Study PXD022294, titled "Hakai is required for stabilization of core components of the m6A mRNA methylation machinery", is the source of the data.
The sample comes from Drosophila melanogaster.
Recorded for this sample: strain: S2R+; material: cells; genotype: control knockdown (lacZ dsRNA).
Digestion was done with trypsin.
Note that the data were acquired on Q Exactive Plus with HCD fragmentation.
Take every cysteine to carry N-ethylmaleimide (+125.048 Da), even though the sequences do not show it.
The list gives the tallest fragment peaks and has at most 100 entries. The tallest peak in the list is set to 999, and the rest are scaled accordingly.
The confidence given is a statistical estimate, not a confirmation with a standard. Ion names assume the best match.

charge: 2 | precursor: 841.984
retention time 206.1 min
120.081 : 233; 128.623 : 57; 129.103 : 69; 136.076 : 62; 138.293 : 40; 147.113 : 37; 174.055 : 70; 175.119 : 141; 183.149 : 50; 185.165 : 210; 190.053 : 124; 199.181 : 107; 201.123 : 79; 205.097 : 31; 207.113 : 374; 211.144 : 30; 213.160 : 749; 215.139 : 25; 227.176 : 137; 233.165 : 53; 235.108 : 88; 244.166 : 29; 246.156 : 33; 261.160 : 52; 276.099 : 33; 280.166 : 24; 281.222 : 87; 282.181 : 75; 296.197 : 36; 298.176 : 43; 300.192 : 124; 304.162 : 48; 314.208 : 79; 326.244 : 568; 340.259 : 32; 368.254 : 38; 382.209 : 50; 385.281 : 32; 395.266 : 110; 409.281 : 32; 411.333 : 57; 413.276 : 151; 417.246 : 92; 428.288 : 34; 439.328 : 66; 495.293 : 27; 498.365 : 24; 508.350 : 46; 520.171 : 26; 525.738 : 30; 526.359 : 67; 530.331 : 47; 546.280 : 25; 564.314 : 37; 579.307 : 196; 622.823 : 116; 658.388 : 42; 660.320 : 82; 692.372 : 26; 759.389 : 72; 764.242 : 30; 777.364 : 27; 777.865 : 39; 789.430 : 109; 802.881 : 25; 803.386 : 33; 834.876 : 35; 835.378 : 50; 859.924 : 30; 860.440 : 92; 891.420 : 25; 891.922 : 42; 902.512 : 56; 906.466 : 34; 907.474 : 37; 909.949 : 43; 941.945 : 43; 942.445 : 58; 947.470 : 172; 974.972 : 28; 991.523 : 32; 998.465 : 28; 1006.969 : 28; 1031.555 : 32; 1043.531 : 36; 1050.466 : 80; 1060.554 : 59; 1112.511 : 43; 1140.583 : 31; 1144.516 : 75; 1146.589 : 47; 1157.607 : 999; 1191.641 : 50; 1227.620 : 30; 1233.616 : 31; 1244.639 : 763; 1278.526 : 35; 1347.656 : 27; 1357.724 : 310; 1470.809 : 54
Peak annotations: y1+ at 175.119 | y2+ at 246.156 | y4+ at 546.280 | y5+ at 660.320 | y6+ at 759.389 | y7+ at 860.440 | y8+ at 947.470 | y9+ at 1060.554 | y10+ at 1157.607 | y10++ at 579.307 | y11+ at 1244.639 | y11++ at 622.823 | y12+ at 1357.724 | y13+ at 1470.809 | b2+ at 213.160 | b3+ at 326.244 | b4+ at 439.328 | b5+ at 526.359 | y9-NH3+ at 1043.531 | y10-NH3+ at 1140.583 | y11-NH3+ at 1227.620 | b5-H2O+ at 508.350 | a2+ at 185.165 | a4+ at 411.333 | a5+ at 498.365 | int. PL-CO at 183.149 | int. LI-CO at 199.181 | int. IS at 201.123 | int. PL at 211.144 | int. LI at 227.176 | int. ISP-H2O at 280.166 | int. IIS-H2O at 296.197 | int. ISP at 298.176 | int. IIS at 314.208 | int. LII at 340.259
Likeliest peptide: VLIISPLSTVNNWAR (0.99)
Monoisotopic mass: 1681.9515 Da
Bonds covered: 12 of 14
Protein's organism: Drosophila melanogaster